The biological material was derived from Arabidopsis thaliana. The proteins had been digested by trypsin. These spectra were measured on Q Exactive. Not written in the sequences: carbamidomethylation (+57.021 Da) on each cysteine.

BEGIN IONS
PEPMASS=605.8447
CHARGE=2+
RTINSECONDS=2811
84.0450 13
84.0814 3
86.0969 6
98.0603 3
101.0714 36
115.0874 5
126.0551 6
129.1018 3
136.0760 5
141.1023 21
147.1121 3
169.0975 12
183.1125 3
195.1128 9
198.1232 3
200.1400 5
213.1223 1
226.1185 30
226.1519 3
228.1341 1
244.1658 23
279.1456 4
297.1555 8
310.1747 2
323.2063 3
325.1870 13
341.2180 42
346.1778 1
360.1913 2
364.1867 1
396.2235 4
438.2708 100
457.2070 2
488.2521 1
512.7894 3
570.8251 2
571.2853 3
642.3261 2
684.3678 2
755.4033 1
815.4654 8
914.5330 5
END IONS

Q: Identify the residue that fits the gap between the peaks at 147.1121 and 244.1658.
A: Subtraction gives 97.0537, which matches the residue mass of proline (P) (97.0528).

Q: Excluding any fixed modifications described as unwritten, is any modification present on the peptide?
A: No modifications to list.

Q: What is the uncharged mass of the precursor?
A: Taking the proton mass 1.00728 off the m/z and then multiplying by 2 gives 1209.675 Da.

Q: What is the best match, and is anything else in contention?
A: APQVYTIPPPK, 0.99

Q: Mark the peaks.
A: 438.2708 is y4, 341.2180 is y3, 101.0714 is imm(Q), 226.1185 is int(PQ), 244.1658 is y2, 141.1023 is a2, 84.0450 is imm(Q-17), 325.1870 is int(PQV), 169.0975 is b2, 195.1128 is int(PP), 815.4654 is y7, 297.1555 is b3, 86.0969 is imm(L/I), 914.5330 is y8, 200.1400 is int(QV-28), 136.0760 is imm(Y), 396.2235 is b4, 279.1456 is b3-18, 84.0814 is imm(K-17), 512.7894 is y9-18(2+), 323.2063 is y3-18, 129.1018 is y1-18, 147.1121 is y1, 198.1232 is int(PQ-28), 642.3261 is b6-18, 488.2521 is int(PQVY), 755.4033 is b7-18, 346.1778 is int(VYT-18), 228.1341 is int(QV), 364.1867 is int(VYT)

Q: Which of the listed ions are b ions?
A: b2, b3 and b4.

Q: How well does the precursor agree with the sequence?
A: -0.8 ppm, based on a calculated m/z of 605.8452.

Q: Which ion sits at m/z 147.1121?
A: mz=147.1121; ion=y1; description=the last residue (K), charge 1+